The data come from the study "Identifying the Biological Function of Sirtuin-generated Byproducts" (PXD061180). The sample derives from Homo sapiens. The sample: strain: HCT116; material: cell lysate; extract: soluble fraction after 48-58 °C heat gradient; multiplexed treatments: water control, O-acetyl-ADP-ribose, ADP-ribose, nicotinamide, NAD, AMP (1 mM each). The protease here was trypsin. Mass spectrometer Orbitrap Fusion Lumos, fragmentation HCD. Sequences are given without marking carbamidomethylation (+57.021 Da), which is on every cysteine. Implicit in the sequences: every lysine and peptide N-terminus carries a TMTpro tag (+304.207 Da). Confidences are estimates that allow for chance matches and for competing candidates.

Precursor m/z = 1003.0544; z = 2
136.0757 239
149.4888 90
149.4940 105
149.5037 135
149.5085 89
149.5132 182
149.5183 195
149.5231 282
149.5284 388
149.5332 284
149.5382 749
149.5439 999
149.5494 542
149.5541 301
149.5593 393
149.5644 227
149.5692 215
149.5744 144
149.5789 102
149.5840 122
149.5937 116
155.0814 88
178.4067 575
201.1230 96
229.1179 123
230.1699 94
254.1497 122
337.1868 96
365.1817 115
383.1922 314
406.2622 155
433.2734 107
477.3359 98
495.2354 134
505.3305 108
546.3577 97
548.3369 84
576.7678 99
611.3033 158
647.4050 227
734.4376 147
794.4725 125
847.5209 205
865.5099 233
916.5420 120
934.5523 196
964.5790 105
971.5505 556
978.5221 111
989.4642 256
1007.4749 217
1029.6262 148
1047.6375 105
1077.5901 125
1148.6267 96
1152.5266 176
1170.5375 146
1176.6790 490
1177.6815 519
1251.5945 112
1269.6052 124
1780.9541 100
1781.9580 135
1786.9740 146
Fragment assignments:
201.12 → y2-H2O
433.27 → b1
546.36 → b2
647.41 → b3
734.44 → b4
847.52 → b5
916.54 → b6-H2O
934.55 → b6
1029.63 → b7-H2O
1047.64 → b7
1176.68 → b8
1177.68 → b8 13C
1786.97 → b14
ID: QITSISIEPGVEVEVT (prob. 99%)
Modified residues: only the fixed ones
Elemental formula: C82[13C]7H150N18[15N]2O31
Error: -0.4 ppm
Bonds covered: 9 of 15
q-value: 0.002
Protein match: Small ribosomal subunit protein uS10 (RPS20, P60866)
Protein's organism: Homo sapiens
Measured neutral mass: 2004.094 Da
Cleavage: one end was not made by the enzyme